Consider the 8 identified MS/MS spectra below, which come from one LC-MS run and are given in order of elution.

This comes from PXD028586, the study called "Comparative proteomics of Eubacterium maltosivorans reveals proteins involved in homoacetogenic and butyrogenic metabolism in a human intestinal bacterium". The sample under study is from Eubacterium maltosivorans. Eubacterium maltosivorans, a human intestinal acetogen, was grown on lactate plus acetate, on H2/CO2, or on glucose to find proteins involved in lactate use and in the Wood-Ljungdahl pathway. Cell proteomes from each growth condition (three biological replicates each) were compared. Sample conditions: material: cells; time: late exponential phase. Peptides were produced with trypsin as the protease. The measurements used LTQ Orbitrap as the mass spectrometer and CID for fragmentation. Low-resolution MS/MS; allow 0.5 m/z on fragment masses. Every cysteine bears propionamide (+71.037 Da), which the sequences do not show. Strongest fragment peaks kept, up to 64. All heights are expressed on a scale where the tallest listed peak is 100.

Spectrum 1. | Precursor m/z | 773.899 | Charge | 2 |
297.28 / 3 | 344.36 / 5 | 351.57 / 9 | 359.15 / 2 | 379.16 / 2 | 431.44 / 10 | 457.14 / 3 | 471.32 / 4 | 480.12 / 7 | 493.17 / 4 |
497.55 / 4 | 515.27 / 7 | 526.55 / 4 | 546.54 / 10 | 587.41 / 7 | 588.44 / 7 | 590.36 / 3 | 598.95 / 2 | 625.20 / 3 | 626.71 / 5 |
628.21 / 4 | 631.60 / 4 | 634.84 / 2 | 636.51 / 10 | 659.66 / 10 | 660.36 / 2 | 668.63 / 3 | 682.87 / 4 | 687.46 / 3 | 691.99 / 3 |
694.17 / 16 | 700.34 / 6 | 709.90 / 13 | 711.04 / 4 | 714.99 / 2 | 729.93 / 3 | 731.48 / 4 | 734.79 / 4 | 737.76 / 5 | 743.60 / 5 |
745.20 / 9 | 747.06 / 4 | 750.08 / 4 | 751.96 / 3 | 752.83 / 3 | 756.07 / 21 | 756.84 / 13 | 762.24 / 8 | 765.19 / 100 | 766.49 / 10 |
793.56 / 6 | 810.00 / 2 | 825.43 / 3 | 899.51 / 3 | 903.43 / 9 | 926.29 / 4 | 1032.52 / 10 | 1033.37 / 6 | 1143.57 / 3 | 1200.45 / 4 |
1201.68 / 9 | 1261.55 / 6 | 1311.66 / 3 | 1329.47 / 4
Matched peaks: 903.43 (y8), 1032.52 (y9 +E), 1261.55 (y11 +TK), 515.27 (b5), 1201.68 (b11), 1143.57 (y10-NH3), 1311.66 (b12-H2O), 359.15 (a4), 765.19 (p-H2O²⁺), 1033.37 (y9 iso1)
Possible sequences:
1. EGVTKEEADEIKAK 0.90
Protein: Large ribosomal subunit protein bL12 (rplL, A0A4V1GMH2) | Position in protein: 102-115

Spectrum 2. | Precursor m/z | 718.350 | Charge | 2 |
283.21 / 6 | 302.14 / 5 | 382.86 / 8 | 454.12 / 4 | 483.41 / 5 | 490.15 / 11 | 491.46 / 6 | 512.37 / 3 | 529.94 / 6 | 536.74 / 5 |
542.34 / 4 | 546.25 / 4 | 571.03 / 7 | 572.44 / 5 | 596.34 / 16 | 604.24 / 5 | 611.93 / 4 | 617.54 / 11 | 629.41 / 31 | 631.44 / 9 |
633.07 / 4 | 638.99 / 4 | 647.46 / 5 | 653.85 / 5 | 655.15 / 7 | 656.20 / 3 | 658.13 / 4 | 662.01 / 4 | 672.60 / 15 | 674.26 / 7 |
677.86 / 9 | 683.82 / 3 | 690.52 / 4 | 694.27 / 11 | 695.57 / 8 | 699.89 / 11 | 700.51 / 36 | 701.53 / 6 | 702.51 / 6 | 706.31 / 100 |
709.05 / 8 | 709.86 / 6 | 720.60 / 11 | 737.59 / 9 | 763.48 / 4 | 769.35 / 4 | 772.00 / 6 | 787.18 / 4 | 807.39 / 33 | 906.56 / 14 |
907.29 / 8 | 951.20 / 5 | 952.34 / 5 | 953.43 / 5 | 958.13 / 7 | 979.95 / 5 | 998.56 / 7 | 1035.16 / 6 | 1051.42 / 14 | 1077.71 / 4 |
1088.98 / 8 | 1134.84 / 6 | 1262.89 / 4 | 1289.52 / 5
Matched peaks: 706.31 (y6), 807.39 (y7 +T), 906.56 (y8 +V), 302.14 (b3 +TAE), 629.41 (b6 +VEV), 1289.52 (b12), 512.37 (b5-H2O), 709.05 (p-H2O²⁺)
Possible sequences:
1. TAEVEVTPDM(ox)TVK 0.99
Protein: Ferredoxin (CPZ25_017175, A0A4V1GME3) | Position in protein: 459-471

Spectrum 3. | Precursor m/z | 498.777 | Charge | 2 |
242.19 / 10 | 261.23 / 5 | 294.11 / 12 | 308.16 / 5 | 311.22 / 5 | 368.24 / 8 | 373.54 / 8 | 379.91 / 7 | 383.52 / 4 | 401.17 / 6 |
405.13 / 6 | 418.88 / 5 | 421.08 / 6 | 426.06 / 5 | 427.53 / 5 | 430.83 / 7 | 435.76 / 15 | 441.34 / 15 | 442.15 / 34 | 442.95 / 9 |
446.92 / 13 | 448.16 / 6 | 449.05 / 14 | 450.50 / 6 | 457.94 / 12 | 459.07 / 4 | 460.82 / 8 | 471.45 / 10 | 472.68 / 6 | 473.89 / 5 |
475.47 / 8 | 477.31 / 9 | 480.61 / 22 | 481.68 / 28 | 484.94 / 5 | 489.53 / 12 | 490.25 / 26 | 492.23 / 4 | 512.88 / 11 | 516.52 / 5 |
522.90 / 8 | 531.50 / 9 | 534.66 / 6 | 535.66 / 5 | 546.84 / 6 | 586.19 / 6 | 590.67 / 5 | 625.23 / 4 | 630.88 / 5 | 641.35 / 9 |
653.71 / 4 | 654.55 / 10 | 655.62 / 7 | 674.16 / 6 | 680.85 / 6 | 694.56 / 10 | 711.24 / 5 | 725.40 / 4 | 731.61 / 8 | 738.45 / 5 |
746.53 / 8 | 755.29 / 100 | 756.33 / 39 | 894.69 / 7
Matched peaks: 294.11 (y2 +FK), 441.34 (y3 +F), 641.35 (y5 +EA), 755.29 (y6 +N), 442.15 (y7²⁺ +K), 242.19 (b2 +LK), 756.33 (y6 iso1)
Possible sequences:
1. LKNEAFFK 0.99
Protein: Glu/Leu/Phe/Val dehydrogenase (CPZ25_019405, A0A4P9CF56) | Position in protein: 90-97

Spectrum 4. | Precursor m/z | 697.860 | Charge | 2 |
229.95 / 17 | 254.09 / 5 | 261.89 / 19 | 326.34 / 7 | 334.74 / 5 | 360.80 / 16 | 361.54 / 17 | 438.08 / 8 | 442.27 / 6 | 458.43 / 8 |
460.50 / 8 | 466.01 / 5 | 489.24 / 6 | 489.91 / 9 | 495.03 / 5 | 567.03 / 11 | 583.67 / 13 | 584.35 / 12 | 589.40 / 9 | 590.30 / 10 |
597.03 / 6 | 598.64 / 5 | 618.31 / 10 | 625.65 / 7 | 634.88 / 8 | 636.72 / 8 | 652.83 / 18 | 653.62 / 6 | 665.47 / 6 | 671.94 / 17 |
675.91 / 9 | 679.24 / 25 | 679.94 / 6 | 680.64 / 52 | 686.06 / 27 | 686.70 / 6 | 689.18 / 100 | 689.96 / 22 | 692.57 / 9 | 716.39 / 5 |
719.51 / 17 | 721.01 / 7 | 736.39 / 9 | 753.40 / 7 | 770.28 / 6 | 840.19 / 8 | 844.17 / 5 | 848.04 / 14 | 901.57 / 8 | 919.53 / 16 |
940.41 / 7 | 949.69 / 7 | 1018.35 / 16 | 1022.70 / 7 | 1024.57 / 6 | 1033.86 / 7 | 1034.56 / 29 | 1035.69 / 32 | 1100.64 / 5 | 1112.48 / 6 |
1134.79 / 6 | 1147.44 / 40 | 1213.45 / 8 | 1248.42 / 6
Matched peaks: 618.31 (y5), 719.51 (y6 +T), 919.53 (y8 +AE), 1034.56 (y9 +D), 261.89 (b2 +NF), 1018.35 (b9), 1147.44 (b10 +E), 1248.42 (b11 +T), 689.18 (p-H2O²⁺)
Possible sequences:
1. NFVDAETLKETK 0.99
Protein: D-3-phosphoglycerate dehydrogenase (CPZ25_016590, A0A4P9CDB3) | Position in protein: 210-221

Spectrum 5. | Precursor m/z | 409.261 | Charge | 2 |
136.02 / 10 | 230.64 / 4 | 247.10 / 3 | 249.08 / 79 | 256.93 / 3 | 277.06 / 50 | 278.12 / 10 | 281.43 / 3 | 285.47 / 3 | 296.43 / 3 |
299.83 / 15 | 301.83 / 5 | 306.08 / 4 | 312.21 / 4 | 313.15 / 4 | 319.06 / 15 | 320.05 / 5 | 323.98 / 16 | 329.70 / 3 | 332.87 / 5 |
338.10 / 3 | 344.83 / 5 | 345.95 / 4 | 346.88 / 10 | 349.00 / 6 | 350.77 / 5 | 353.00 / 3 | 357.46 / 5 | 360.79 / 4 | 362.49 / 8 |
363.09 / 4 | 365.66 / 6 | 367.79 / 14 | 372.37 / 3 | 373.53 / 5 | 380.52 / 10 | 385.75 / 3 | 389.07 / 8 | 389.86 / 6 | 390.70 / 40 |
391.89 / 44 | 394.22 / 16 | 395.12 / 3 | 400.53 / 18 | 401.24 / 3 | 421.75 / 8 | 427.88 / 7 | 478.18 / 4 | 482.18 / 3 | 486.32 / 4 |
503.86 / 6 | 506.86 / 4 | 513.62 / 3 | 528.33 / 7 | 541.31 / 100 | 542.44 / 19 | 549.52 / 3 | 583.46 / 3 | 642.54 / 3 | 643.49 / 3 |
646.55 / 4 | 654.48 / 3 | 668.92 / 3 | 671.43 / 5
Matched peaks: 541.31 (y5), 277.06 (b2 +YI), 671.43 (b6), 249.08 (a2), 542.44 (y5 iso1)
Possible sequences:
1. YIIAPLK 0.90
Protein: Large ribosomal subunit protein uL2 (rplB, A0A4V1GM18) | Position in protein: 103-109

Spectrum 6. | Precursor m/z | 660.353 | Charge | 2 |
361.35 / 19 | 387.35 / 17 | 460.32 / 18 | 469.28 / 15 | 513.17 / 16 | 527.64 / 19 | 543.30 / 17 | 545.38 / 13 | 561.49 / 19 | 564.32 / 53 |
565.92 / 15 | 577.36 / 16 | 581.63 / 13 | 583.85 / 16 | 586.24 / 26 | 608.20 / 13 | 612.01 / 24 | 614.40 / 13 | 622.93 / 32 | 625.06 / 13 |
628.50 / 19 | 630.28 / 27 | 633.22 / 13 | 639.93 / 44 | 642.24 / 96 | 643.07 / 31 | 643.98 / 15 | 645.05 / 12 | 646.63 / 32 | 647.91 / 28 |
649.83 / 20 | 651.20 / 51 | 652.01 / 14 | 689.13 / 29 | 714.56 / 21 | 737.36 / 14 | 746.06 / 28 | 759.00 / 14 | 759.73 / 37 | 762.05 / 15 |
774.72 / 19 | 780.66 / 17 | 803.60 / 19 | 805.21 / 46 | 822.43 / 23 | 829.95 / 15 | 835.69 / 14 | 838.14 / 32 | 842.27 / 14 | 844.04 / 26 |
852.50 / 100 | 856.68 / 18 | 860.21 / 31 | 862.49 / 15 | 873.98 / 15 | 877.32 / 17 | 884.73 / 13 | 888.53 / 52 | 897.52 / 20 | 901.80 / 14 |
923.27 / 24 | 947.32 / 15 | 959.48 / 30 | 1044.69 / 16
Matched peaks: 361.35 (y3 +TLK), 460.32 (y4 +V), 630.28 (y6 +AV), 759.73 (y7 +E), 888.53 (y8 +E), 860.21 (b9), 959.48 (b10 +V), 543.30 (b6-H2O), 651.20 (p-H2O²⁺)
Possible sequences:
1. SSSGLEEAVVTLK 0.90
Protein: Protein translocase subunit SecD (secD, A0A4P9CF03) | Position in protein: 152-164

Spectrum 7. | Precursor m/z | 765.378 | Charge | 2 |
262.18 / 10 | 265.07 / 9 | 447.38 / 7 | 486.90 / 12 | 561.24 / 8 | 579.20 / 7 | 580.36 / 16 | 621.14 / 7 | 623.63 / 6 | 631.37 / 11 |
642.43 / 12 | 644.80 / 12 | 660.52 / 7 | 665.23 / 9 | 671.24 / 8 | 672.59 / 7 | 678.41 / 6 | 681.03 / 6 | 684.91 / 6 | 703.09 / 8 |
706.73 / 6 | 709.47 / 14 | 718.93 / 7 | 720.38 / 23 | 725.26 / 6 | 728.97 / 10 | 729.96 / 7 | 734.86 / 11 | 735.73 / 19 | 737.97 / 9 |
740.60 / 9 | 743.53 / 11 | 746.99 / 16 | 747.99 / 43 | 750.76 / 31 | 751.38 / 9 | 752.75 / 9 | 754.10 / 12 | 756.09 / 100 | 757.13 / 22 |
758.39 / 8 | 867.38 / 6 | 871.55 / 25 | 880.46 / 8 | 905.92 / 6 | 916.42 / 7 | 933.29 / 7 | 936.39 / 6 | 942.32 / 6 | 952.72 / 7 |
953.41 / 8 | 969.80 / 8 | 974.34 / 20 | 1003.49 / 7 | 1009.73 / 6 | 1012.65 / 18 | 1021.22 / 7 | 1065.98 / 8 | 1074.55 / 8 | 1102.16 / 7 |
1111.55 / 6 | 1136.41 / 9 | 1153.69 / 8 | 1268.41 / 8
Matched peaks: 262.18 (y2 +SR), 447.38 (y4 +AN), 933.29 (y8), 644.80 (y11²⁺ +QNI), 916.42 (y8-NH3), 579.20 (b5-H2O), 580.36 (b5-NH3), 709.47 (b6-NH3), 953.41 (b8-NH3), 1136.41 (b10-H2O), 756.09 (p-H2O²⁺)
Possible sequences:
1. QLQNIEEDIANSR 0.90
Protein: LemA family protein (CPZ25_016500, A0A4P9CB78) | Position in protein: 123-135

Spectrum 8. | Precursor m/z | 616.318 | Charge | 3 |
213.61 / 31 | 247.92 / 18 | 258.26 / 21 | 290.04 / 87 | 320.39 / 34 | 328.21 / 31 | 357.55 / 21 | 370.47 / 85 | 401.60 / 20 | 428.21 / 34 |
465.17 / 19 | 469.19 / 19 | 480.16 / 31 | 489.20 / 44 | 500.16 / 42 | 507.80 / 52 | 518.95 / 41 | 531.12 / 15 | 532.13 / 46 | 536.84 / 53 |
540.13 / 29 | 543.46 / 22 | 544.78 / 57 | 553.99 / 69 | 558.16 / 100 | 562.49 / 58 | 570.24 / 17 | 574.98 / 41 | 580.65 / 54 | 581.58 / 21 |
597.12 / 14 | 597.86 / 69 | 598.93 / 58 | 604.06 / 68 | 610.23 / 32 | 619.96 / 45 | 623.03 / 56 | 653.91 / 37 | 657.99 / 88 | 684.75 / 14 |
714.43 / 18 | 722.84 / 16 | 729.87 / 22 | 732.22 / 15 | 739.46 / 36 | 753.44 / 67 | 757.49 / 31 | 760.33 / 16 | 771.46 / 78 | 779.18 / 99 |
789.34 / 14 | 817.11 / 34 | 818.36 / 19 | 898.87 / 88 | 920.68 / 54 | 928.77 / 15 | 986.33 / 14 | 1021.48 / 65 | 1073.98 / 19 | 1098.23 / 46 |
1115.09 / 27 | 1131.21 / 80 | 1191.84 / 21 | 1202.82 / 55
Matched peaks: 290.04 (y2 +DR), 532.13 (y4 +EL), 732.22 (y6 +EA), 597.86 (y10²⁺), 760.33 (y13²⁺ +PEV), 328.21 (b3 +VLD), 553.99 (b5 +PE), 558.16 (b10²⁺), 623.03 (b11²⁺ +E), 722.84 (b13²⁺ +AE), 779.18 (b14²⁺ +L), 610.23 (p-H2O³⁺)
Possible sequences:
1. VLDPEVYSIVEAELDR 0.90
Protein: 2-methylserine hydroxymethyltransferase (mshmt, A0A4P9CBU7) | Position in protein: 7-22